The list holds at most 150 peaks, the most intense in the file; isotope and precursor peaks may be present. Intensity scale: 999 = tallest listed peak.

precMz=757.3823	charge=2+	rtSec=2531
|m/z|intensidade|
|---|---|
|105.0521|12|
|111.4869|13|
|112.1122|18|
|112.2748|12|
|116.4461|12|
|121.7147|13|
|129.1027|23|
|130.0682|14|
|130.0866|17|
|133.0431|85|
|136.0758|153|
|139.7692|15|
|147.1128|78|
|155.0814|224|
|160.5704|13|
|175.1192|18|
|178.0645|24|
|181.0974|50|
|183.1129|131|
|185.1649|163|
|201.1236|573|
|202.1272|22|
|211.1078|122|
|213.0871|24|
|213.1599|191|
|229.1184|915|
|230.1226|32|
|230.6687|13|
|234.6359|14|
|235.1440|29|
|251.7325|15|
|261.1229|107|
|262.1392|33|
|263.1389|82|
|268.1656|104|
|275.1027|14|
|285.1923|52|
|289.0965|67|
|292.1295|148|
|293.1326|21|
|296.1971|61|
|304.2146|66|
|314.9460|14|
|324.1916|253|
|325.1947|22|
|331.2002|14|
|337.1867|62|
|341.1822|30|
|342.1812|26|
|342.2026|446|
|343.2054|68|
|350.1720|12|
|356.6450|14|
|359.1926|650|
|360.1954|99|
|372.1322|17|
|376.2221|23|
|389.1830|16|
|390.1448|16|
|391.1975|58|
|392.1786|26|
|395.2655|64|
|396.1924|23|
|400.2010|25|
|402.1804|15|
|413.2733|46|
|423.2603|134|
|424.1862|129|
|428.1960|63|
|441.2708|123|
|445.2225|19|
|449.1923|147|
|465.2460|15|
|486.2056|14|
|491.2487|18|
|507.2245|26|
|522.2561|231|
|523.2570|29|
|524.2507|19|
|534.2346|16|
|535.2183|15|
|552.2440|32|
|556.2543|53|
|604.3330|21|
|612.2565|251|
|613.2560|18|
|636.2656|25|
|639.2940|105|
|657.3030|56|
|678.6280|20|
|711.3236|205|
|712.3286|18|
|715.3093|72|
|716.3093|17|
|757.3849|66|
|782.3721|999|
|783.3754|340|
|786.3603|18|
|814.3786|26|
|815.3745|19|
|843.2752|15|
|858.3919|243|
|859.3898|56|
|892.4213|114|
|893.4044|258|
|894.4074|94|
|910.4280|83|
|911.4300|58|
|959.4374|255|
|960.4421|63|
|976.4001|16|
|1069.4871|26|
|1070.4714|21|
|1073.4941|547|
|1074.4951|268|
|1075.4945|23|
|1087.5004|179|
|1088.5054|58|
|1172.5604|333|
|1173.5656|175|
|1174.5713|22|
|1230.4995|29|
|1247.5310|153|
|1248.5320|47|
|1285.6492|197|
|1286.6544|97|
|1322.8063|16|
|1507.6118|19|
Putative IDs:
1. EVIVYQPYYPDK, secure, 99%
Formula: C73H104N14O21
Precursor error: +0.0 ppm
Intensity explained: 70%
Backbone bonds with an ion: 9 of 11
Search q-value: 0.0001
Protein's organism: Synechocystis sp.
Neutral mass: 1512.750 Da
Annotation: 129.1027 = y1-H2O+ | 130.0866 = y1-NH3+ | 136.0758 = imm(Y) | 147.1128 = y1+ | 185.1649 = int VI-CO | 201.1236 = a2+ | 202.1272 = a2+ iso1 | 211.1078 = b2-H2O+ | 213.0871 = int PD | 213.1599 = int VI | 229.1184 = b2+ | 230.1226 = b2+ iso1 | 235.1440 = int VY-CO | 261.1229 = int PY | 262.1392 = y2+ | 263.1389 = int VY | 292.1295 = int YQ | 293.1326 = int YQ iso1 | 324.1916 = b3-H2O+ | 325.1947 = b3-H2O+ iso1 | 341.1822 = y3-H2O+ | 342.2026 = b3+ | 343.2054 = b3+ iso1 | 359.1926 = y3+ | 360.1954 = y3+ iso1 | 376.2221 = int IVY | 389.1830 = int YQP | 391.1975 = int VYQ | 413.2733 = a4+ | 423.2603 = b4-H2O+ | 424.1862 = int PYY | 441.2708 = b4+ | 522.2561 = y4+ | 523.2570 = y4+ iso1 | 552.2440 = int YQPY | 604.3330 = b5+ | 636.2656 = int PYYPD | 757.3849 = precursor++ | 782.3721 = y6+ | 783.3754 = y6+ iso1 | 892.4213 = y7-H2O+ | 893.4044 = y7-NH3+ | 894.4074 = y7-NH3+ iso1 | 910.4280 = y7+ | 911.4300 = y7+ iso1 | 1073.4941 = y8+ | 1074.4951 = y8+ iso1 | 1075.4945 = y8+ iso2 | 1172.5604 = y9+ | 1173.5656 = y9+ iso1 | 1174.5713 = y9+ iso2 | 1285.6492 = y10+ | 1286.6544 = y10+ iso1

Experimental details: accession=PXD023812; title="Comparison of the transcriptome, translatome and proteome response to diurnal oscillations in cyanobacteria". Source species: Synechocystis sp. PCC 6803 substr. GT-I. Conditions of this sample: strain: PCC 6803 substrain GT-I; material: cells; medium: BG-11; setting: turbidostat photobioreactor, artificial day-night light regime, 7% CO2. The enzyme used for digestion was trypsin. Mass spectrometer Q Exactive HF, fragmentation HCD.